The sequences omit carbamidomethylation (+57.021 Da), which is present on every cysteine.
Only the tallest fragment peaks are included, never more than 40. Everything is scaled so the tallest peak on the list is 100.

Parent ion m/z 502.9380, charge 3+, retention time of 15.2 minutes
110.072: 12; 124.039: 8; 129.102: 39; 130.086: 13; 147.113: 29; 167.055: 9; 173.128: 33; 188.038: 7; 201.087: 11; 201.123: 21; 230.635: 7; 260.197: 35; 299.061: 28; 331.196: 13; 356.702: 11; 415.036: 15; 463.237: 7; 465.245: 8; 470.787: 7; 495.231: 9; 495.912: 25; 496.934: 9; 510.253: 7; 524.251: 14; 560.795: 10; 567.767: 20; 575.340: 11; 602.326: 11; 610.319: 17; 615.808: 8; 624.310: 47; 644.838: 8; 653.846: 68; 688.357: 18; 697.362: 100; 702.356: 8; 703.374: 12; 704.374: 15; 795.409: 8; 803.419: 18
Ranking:
1) LSSVDRHHSVEIK: 0.99
PTMs: none; Theoretical neutral mass: 1505.7950 Da; Intensity explained: 64%; Bond coverage: 8 of 12; Protein: Scaffold attachment factor B2 (SAFB2, Q14151); Residues: 505-517; Organism: Homo sapiens; Neutral mass: 1505.792 Da
Assignments:
mz,ion
147.113,y1
260.197,y2
575.340,y5
356.702,y6++
560.795,y9++
653.846,y11++
697.362,y12++
465.245,y12+++
201.123,b2
795.409,b7
510.253,b9++
624.310,b11++
129.102,y1-H2O
130.086,y1-NH3
644.838,y11-H2O++
688.357,y12-H2O++
173.128,a2
496.934,prec-H2O+++
110.072,imm(H)

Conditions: Organism: Homo sapiens. Proteolytic enzyme: trypsin. Fragmentation by HCD.